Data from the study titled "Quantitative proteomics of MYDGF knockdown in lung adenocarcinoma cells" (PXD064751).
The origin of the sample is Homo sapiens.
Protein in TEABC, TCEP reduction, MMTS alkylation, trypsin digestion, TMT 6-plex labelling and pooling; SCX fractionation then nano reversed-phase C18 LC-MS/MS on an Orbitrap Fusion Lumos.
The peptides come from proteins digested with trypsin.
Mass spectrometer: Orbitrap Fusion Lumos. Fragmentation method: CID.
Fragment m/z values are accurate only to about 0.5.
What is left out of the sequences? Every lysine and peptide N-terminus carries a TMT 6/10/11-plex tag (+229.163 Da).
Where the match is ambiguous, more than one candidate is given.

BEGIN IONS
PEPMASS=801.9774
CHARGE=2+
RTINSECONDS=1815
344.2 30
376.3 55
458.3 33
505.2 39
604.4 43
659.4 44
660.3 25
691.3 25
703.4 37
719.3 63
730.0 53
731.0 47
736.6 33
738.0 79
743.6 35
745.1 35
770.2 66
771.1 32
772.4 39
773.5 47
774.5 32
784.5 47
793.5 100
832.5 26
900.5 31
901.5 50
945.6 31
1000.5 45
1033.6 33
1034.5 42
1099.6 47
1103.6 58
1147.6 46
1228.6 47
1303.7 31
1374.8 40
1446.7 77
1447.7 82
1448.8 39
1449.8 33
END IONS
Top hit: AAESALQVVEK, 99%
PTMs: only the fixed ones; Elemental formula: C65[13C]8H125N15[15N]2O22; Intensity explained: 18%; Cleavages seen: 6 of 10; Protein match: Elongin-A (ELOA, Q14241); Organism: Homo sapiens; Precursor neutral mass: 1601.940 Da
Ions assigned: 376.3 -> y1, 659.4 -> b5, 604.4 -> y3, 505.2 -> y2, 772.4 -> b6, 703.4 -> y4, 900.5 -> b7, 344.2 -> a2